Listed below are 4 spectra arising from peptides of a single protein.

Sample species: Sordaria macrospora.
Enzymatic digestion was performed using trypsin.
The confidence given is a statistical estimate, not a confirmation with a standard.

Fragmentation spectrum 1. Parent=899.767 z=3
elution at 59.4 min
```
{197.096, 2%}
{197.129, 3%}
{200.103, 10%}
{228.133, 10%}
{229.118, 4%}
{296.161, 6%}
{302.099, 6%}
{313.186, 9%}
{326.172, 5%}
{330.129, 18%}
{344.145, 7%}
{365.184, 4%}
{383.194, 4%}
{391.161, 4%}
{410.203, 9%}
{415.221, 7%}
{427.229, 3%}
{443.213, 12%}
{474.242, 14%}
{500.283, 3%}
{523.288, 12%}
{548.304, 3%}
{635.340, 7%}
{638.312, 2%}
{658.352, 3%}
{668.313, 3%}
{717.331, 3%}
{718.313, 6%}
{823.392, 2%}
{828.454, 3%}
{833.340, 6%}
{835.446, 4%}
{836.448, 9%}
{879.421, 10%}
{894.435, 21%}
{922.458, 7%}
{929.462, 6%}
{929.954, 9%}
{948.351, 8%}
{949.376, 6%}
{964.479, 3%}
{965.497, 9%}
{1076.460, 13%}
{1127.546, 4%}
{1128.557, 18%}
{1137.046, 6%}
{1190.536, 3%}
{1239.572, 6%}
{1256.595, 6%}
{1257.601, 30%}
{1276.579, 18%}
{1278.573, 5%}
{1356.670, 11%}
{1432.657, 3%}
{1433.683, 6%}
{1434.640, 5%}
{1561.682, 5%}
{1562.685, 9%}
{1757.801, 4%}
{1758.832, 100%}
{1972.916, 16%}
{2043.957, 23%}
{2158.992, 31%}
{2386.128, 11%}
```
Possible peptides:
1. QALNLDADVPVEGVSIKDDEDANNR (0.99)
Peak annotations:
ion	m/z
y(11)	1276.579
y(4)	474.242
y(9)	1076.460
b(5)-NH3	523.288
y(16)++	879.421
b(2)	200.103
b(4)-NH3	410.203
y(14) iso1	1562.685
b(3)	313.186
y(8)	948.351
b(9)-H2O	922.458
b(3)-NH3	296.161
y(7)	833.340
y(6)	718.313
int DAD	302.099
int PVE	326.172
y(14)	1561.682
y(21)-NH3++	1127.546
int ADVP	383.194
y(16)	1757.801
y(13)	1432.657
b(4)	427.229
b(8)-H2O	823.392
b(6)-NH3	638.312
Probable co-eluting peptide: VDDLVEYESLSGSGSLK (2+, m/z 899.44): b(3) 330.129, b(4) 443.213, y(6) 548.304, y(9) 835.446, y(12) 1256.595

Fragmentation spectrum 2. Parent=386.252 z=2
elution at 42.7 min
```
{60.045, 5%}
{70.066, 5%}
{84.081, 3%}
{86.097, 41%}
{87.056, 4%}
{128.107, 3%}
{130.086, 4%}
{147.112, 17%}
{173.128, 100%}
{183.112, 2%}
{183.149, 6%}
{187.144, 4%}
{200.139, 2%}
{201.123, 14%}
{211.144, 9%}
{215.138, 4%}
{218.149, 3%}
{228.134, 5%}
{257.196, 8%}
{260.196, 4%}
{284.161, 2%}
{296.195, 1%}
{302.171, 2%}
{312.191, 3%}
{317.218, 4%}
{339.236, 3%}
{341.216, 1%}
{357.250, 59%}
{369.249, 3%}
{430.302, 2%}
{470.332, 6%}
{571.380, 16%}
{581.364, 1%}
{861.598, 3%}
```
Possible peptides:
1. SLTLPLK (0.98)
Peak annotations:
ion	m/z
a(2)	173.128
y(3)	357.250
Imm-L/I	86.097
y(1)	147.112
y(5)	571.380
b(2)	201.123
int LP	211.144
int LP-CO	183.149
y(4)	470.332
Imm-P	70.066
a(1)	60.045
int LT-CO	187.144
y(1)-NH3	130.086
int LT	215.138
y(2)	260.196
y(3)-H2O	339.236
int TLP	312.191
Imm-K-NH3	84.081
b(3)-H2O	284.161
b(3)	302.171
b(2)-H2O	183.112

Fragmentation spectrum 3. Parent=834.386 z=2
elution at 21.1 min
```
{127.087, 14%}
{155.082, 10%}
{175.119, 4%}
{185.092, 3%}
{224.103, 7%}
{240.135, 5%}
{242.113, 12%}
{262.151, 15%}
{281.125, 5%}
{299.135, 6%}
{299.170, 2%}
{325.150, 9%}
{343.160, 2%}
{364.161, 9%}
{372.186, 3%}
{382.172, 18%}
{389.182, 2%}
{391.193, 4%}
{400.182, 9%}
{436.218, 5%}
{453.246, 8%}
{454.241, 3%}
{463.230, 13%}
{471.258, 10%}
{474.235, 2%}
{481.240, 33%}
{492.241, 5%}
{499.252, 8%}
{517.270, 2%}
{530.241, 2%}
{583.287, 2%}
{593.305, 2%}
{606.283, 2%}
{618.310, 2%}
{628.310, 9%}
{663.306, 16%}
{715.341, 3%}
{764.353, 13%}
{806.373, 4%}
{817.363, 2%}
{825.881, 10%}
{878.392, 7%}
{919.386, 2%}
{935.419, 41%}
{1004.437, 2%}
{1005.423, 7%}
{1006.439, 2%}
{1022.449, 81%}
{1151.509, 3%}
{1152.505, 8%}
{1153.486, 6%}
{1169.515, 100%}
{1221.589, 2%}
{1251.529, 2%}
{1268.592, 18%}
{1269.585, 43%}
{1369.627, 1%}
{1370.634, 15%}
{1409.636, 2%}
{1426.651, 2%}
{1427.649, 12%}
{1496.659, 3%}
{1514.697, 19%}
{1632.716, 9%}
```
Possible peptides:
1. GPSGTVFSGNTGNTESR (0.99)
Peak annotations:
ion	m/z
y(11)	1169.515
y(10)	1022.449
y(9)	935.419
b(6)-H2O	481.240
b(5)-H2O	382.172
y(12)	1268.592
y(6)	663.306
y(2)	262.151
a(2)	127.087
y(7)	764.353
b(3)	242.113
b(2)	155.082
a(6)	471.258
b(7)-H2O	628.310
b(5)	400.182
b(6)	499.252
y(8)	878.392
b(3)-H2O	224.103
y(10)-NH3	1005.423
b(4)	299.135
b(4)-H2O	281.125
y(4)	492.241
y(1)	175.119
y(3)	391.193
b(8)-H2O	715.341
y(15)-NH3	1496.659
a(5)	372.186
int PS	185.092
y(11)-H2O	1151.509
y(10)-H2O	1004.437
y(14)	1426.651
y(14)-NH3	1409.636
y(5)	606.283
int PSGT	343.160
y(4)-H2O	474.235
y(13)	1369.627

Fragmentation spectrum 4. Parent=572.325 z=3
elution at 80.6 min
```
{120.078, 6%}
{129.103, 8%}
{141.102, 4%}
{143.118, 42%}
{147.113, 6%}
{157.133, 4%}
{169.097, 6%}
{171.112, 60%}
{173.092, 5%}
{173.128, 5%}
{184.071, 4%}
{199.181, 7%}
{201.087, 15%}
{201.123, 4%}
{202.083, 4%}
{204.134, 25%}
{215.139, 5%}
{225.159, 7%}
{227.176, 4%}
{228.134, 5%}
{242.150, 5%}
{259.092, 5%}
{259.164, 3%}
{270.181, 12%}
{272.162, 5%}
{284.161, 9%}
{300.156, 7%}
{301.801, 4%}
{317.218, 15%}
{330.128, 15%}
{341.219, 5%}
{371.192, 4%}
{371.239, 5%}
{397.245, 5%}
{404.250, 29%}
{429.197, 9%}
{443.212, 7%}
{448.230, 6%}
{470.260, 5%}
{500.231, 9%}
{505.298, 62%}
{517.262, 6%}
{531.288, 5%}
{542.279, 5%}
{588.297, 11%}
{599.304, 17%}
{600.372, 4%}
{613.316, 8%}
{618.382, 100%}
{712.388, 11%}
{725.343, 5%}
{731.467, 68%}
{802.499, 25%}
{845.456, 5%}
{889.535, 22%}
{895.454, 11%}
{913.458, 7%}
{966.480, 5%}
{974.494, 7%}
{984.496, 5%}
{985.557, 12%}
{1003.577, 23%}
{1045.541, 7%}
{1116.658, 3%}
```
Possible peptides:
1. VAVAEELNSAILTSLGK (0.99)
Peak annotations:
ion	m/z
y(6)	618.382
y(7)	731.467
y(5)	505.298
b(2)	171.112
a(2)	143.118
y(4)	404.250
y(8)	802.499
y(2)	204.134
y(10)	1003.577
y(9)	889.535
b(6)	599.304
y(3)	317.218
int AE	201.087
int AEE	330.128
b(3)	270.181
b(9)-H2O	895.454
b(7)	712.388
int VAEE	429.197
y(1)-H2O	129.103
int VAE	300.156
b(9)	913.458
int IL-CO	199.181
int AEEL	443.212
y(1)	147.113
int LN	228.134
int AE-CO	173.092
b(10)	984.496
b(10)-H2O	966.480
int SAI	272.162
b(5)	470.260
int AVA	242.150
int SL-CO	173.128
b(4)	341.219
int EE	259.092
int LT	215.139
int AVAE	371.192
int IL	227.176
int NS-H2O	184.071
y(6)-H2O	600.372
int SL	201.123
int NS	202.083
y(11)	1116.658

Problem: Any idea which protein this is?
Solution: Protein SSH4 (SMACR_08383, A0A8S8ZRV3).

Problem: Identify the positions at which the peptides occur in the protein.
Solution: GPSGTVFSGNTGNTESR (157-173), SLTLPLK (174-180), QALNLDADVPVEGVSIKDDEDANNR (451-475), VAVAEELNSAILTSLGK (663-679).

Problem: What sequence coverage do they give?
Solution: 66 of 724 residues covered (9%).